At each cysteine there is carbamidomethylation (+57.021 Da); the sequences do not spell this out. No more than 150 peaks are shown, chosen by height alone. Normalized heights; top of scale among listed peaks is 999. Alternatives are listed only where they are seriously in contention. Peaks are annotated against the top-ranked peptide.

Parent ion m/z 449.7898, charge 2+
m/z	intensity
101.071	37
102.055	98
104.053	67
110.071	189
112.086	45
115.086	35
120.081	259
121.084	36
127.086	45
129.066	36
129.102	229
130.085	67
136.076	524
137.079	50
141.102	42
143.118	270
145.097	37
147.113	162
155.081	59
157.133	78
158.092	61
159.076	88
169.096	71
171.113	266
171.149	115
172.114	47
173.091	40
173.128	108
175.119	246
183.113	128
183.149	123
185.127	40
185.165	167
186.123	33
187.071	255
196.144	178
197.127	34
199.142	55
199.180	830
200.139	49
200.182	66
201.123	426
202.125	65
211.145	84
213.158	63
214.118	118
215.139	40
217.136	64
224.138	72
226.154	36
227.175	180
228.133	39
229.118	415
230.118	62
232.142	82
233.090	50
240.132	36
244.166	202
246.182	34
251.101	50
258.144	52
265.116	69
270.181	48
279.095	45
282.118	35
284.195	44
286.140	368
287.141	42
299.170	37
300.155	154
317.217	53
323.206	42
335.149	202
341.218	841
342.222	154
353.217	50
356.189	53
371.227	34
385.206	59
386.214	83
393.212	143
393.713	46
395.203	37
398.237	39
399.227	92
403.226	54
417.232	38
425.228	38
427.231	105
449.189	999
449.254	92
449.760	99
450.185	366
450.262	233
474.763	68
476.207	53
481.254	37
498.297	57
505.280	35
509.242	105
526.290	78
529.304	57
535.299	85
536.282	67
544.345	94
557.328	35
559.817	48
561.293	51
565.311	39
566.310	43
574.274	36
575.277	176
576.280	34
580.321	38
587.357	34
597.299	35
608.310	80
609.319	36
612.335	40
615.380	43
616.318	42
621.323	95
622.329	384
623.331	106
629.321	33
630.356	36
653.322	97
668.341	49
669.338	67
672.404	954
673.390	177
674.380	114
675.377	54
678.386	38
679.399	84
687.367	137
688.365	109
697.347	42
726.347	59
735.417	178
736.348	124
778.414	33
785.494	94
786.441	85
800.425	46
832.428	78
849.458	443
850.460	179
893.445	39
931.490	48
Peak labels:
y1: 147.11
y2: 246.18
y3: 317.22
y5^2+: 244.17
y6: 544.35
y7: 615.38
y8: 672.40
y9: 785.49
b2: 227.18
b3: 284.20
y1-H2O: 129.10
y1-NH3: 130.09
a2: 199.18
a2 M+1: 200.18
Candidates:
1. LIGAGAVAVK (confidence 99%)
Monoisotopic mass: 897.5648 Da
Backbone bonds with an ion: 8 of 9
Precursor neutral mass: 897.565 Da
Probable second peptide in the scan: IDAVVNLSGHPPK, 3+, precursor 449.59. Ions: b2 229.12, b3 300.16, y3 341.22, y5 535.30, b6 612.34, y6 622.33, y7 735.42, y8 849.46

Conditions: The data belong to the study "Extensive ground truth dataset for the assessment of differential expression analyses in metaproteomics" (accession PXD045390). The sample was digested using trypsin. Fragmentation by HCD; spectra measured on Orbitrap Exploris 480.